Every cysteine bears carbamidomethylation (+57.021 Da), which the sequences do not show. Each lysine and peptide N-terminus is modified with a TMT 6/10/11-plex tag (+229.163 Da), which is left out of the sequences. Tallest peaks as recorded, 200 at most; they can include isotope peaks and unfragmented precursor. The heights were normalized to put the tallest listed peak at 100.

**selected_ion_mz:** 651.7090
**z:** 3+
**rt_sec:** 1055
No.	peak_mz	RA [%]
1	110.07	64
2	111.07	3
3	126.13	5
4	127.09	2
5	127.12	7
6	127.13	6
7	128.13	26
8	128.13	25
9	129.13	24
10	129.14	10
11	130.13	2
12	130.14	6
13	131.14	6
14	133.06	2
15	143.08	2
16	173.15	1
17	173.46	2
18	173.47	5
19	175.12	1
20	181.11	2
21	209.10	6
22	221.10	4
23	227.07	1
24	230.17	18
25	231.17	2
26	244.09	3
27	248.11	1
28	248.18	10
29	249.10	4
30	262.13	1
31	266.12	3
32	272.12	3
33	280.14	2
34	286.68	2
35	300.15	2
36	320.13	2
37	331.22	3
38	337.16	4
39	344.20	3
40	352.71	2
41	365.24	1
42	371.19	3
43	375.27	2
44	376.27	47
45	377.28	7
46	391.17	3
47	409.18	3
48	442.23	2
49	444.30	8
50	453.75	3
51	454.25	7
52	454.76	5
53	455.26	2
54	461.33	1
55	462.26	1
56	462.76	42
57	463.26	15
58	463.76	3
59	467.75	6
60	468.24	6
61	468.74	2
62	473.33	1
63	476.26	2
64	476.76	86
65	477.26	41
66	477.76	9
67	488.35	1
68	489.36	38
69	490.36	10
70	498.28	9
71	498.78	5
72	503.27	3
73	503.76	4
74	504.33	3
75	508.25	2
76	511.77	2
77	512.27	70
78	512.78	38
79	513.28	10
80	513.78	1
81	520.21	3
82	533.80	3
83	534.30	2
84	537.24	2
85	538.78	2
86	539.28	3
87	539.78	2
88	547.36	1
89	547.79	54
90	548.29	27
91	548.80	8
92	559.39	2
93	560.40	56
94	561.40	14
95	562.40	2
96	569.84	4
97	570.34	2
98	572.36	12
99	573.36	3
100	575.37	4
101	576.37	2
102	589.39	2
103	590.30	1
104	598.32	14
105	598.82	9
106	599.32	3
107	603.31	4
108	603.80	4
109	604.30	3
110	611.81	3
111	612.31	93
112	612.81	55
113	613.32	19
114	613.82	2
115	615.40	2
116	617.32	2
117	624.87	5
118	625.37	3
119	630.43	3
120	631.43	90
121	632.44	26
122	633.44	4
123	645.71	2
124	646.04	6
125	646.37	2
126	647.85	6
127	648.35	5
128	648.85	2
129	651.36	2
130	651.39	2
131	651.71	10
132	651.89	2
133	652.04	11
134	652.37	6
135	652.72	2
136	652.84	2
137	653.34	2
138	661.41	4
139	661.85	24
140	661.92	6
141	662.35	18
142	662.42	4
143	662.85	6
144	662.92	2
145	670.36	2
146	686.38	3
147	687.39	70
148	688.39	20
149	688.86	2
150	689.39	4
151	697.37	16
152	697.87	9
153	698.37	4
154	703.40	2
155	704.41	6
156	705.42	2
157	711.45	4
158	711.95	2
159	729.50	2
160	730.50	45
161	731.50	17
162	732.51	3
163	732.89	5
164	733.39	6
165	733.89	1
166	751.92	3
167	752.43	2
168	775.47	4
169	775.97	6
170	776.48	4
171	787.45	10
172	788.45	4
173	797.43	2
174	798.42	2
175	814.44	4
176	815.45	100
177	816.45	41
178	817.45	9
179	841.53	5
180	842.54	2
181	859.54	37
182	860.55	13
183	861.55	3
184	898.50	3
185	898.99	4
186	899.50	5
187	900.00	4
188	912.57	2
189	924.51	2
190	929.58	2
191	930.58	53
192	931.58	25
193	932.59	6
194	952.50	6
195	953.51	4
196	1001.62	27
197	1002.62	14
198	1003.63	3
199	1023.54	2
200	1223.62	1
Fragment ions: 376.27 y1 +K, 489.36 y2 +L, 560.40 y3 +A, 631.43 y4 +A, 730.50 y5 +V, 859.54 y6 +E, 930.58 y7 +A, 1001.62 y8 +A, 569.84 y9²⁺ +H, 331.22 b1 +T, 444.30 b2 +L, 572.36 b3 +Q, 687.39 b4 +D, 815.45 b5 +Q, 952.50 b6 +H, 476.76 b6²⁺, 1023.54 b7 +A, 512.27 b7²⁺, 547.79 b8²⁺ +A, 1223.62 b9 +E, 612.31 b9²⁺, 661.85 b10²⁺ +V, 697.37 b11²⁺ +A, 732.89 b12²⁺ +A, 841.53 y6-H2O, 912.57 y7-H2O, 624.87 y10-H2O²⁺, 670.36 b4-NH3, 797.43 b5-H2O, 798.42 b5-NH3, 467.75 b6-H2O²⁺, 468.24 b6-NH3²⁺, 503.27 b7-H2O²⁺, 503.76 b7-NH3²⁺, 538.78 b8-H2O²⁺, 539.28 b8-NH3²⁺, 603.31 b9-H2O²⁺, 603.80 b9-NH3²⁺, 688.86 b11-NH3²⁺, 787.45 a5, 924.51 a6, 645.71 parent-H2O³⁺, 646.04 parent-NH3³⁺, 651.71 parent³⁺, 143.08 int(AA), 181.11 int(HA-CO), 209.10 int(HA), 244.09 int(QD), 266.12 int(QH), 272.12 int(AAE), 280.14 int(HAA), 300.15 int(AEV), 337.16 int(QHA), 371.19 int(AAEV), 409.18 int(HAAE), 110.07 imm(H), 230.17 tag ion, 126.13 reporter ion, 127.12 reporter ion, 127.13 reporter ion, 128.13 reporter ion, 128.13 reporter ion, 129.13 reporter ion, 129.14 reporter ion, 130.13 reporter ion, 130.14 reporter ion, 131.14 reporter ion, 111.07 imm(H)+i, 231.17 tag ion+i, 377.28 y1+i, 468.74 b6-NH3²⁺+i, 477.26 b6²⁺+i, 477.76 b6²⁺+2i, 490.36 y2+i, 512.78 b7²⁺+i, 513.28 b7²⁺+2i, 513.78 b7²⁺+3i, 539.78 b8-NH3²⁺+i, 548.29 b8²⁺+i, 548.80 b8²⁺+2i, 561.40 y3+i, 562.40 y3+2i, 570.34 y9²⁺+i, 573.36 b3+i, 604.30 b9-NH3²⁺+i, 612.81 b9²⁺+i, 613.32 b9²⁺+2i, 613.82 b9²⁺+3i, 625.37 y10-H2O²⁺+i, 632.44 y4+i, 633.44 y4+2i, 646.37 parent-NH3³⁺+i, 652.04 parent³⁺+i, 652.37 parent³⁺+2i, 662.35 b10²⁺+i, 662.85 b10²⁺+2i, 688.39 b4+i, 689.39 b4+2i, 697.87 b11²⁺+i, 698.37 b11²⁺+2i, 731.50 y5+i, 732.51 y5+2i, 733.39 b12²⁺+i, 733.89 b12²⁺+2i, 788.45 a5+i, 816.45 b5+i, 817.45 b5+2i, 842.54 y6-H2O+i, 860.55 y6+i, 861.55 y6+2i, 931.58 y7+i, 932.59 y7+2i, 953.51 b6+i, 1002.62 y8+i, 1003.63 y8+2i
Plausible peptides: {"TLQDQHAAEVAALK": "confident"}
PTMs: only the fixed ones | Monoisotopic mass: 1952.1097 Da | Matched intensity: 85% | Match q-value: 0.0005 | Organism: Chaetomium thermophilum | Precursor neutral mass: 1952.105 Da

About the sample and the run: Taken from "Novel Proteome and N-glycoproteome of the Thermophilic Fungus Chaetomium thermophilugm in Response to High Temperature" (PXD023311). The biological source of the sample is Thermochaetoides thermophila. The peptides result from digestion with trypsin. Instrument = Q Exactive Plus; fragmentation = HCD.